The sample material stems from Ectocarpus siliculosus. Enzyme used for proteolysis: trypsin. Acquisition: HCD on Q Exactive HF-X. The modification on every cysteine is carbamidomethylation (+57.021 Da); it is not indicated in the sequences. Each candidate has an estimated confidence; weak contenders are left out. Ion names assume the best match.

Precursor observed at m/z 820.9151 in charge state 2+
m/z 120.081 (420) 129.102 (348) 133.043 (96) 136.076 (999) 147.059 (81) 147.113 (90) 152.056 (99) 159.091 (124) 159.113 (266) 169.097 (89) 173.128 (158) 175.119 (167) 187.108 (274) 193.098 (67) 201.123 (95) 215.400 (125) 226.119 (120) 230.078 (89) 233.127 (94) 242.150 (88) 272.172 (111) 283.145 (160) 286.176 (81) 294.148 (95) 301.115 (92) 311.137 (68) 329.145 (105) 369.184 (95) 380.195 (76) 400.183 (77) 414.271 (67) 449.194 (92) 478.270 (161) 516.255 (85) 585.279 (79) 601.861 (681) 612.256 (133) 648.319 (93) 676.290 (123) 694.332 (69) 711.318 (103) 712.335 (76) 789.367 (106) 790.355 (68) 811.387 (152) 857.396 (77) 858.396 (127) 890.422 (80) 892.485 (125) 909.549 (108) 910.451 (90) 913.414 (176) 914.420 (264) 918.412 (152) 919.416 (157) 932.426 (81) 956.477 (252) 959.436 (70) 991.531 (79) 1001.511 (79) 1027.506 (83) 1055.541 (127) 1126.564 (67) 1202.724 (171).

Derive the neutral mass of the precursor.
Applying (m/z − 1.00728) × 2 yields 1639.816 Da.

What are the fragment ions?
{"129.102": "y1-H2O", "136.076": "Y immonium", "147.113": "y1", "159.113": "a2", "169.097": "b2-H2O", "187.108": "b2", "286.176": "b3", "294.148": "y2", "301.115": "int. NDA", "329.145": "int. VND", "400.183": "int. VNDA", "414.271": "y4-CH4SO", "478.270": "y4", "956.477": "y8", "1055.541": "y9"}

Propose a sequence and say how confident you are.
SVVNDAVSEYVALM[+15.9949]K (confidence 99%)